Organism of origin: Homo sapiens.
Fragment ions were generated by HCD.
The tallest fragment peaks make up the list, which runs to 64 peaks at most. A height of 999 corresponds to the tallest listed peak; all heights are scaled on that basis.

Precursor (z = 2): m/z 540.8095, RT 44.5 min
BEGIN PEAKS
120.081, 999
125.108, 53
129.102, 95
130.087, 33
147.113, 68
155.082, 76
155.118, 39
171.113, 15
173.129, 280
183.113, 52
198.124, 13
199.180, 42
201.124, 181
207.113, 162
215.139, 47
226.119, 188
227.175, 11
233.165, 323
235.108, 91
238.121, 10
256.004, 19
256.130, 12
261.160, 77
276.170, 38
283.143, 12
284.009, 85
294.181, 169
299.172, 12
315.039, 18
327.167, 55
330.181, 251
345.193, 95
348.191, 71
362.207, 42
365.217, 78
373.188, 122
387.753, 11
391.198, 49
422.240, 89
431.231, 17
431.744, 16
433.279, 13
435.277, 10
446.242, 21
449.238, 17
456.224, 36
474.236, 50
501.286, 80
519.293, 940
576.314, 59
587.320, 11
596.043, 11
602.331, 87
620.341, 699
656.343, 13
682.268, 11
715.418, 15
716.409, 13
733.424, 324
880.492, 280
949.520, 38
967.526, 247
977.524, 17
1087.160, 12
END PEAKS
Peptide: LSFITPGAFK
Confidence: almost certain
PTMs: none
Monoisotopic mass: 1079.6015 Da
Mass error: +2.7 ppm
Explained intensity: 88%
Bonds covered: 9 of 9
Residues whose order the peaks leave open: none
Peak annotations:
imm(F)	120.081
y1-H2O	129.102
y1-NH3	130.087
y1	147.113
PG internal	155.082
a2	173.129
b2-H2O	183.113
b2	201.124
SF-CO internal	207.113
IT internal	215.139
PGA internal	226.119
FI-CO internal	233.165
SF internal	235.108
TPG-H2O internal	238.121
TPG internal	256.130
FI internal	261.160
y2-H2O	276.170
y2	294.181
TPGA internal	327.167
b3-H2O	330.181
b3	348.191
FIT internal	362.207
y3	365.217
PGAF internal	373.188
y4	422.240
y8-H2O 2+	431.744
SFIT internal	449.238
y5	519.293
y6-H2O	602.331
y6	620.341
y7-H2O	715.418
y7	733.424
y8	880.492
y9-H2O	949.520
y9	967.526